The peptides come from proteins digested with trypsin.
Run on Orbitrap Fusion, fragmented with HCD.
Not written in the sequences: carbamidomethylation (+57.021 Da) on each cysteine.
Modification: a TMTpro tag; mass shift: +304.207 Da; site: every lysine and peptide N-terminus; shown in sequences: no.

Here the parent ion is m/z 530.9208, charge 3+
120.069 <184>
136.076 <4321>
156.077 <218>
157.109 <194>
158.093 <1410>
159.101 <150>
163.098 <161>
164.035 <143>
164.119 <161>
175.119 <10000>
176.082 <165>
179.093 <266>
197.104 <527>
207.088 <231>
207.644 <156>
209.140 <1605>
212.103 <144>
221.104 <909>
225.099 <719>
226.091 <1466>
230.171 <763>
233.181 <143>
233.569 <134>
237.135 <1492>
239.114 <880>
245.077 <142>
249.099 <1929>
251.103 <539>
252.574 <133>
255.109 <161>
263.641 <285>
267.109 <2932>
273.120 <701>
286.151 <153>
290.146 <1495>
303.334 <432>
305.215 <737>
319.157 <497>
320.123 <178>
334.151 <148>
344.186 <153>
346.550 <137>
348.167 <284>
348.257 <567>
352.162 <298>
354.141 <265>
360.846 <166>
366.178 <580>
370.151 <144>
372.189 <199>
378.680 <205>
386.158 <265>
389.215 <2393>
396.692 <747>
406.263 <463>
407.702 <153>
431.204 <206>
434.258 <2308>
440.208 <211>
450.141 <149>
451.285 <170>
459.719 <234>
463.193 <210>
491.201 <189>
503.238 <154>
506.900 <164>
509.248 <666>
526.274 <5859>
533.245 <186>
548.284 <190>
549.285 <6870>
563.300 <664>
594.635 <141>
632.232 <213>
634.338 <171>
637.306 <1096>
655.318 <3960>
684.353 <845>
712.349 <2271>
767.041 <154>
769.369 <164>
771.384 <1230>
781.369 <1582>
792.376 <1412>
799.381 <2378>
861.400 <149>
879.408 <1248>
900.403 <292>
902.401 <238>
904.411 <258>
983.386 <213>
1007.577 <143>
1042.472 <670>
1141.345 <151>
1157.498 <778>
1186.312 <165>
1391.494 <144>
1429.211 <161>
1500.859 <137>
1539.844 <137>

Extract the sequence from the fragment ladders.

The precursor has m/z 530.9208 and charge 3+, which gives a neutral mass of 1589.741 Da.

With water plus a proton (19.018) as the starting point, the y ladder from the C-terminus reads:
y1 175.119: +156.101 = R
y2 290.146: +115.027 = D
y3 389.215: +99.069 = V
y4 526.274: +137.059 = H
y5 655.318: +129.044 = E
y6 792.376: +137.058 = H
y7 879.408: +87.032 = S
y8 1042.472: +163.064 = Y
y9 1157.498: +115.026 = D
Spacing between the final y ion and MH+: 433.25 = E with the terminal +304.21

b series read N-terminus first; origin at a proton (1.007):
b1 434.258: +433.251 = E with the terminal +304.21
b2 549.285: +115.027 = D
b3 712.349: +163.064 = Y
b4 799.381: +87.032 = S

With a calculated mass of 1589.739 Da, EDYSHEHVDR is the matched peptide.

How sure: 0.99
Fragment ions:
- 175.119: y1
- 549.285: b2
- 526.274: y4
- 136.076: Imm-Y
- 655.318: y5
- 267.109: HE internal
- 389.215: y3
- 799.381: b4
- 434.258: b1
- 712.349: b3
- 249.099: HE-H2O internal
- 209.140: HV-CO internal
- 781.369: b4-H2O
- 290.146: y2
- 237.135: HV internal
- 792.376: y6
- 158.093: y1-NH3
- 879.408: y7
- 771.384: a4
- 637.306: y5-H2O
- 239.114: HE-CO internal
- 684.353: a3
- 1157.498: y9
- 396.692: y6 2+
- 305.215: tag ion
- 225.099: SH internal
- 273.120: y2-NH3
- 1042.472: y8
- 509.248: y4-NH3
- 366.178: EHV internal
- 251.103: YS internal
- 197.104: SH-CO internal
- 319.157: y5-H2O 2+
- 406.263: a1
- 352.162: HVD internal
- 263.641: y4 2+
- 348.167: EHV-H2O internal
- 354.141: SHE internal
- 459.719: b5-H2O 2+
- 207.088: SH-H2O internal
- 440.208: y7 2+
- 431.204: y7-H2O 2+
- 372.189: y3-NH3
- 157.109: y1-H2O
- 491.201: SHEH internal
- 533.245: b6 2+
- 503.238: HEHV internal
- 861.400: y7-H2O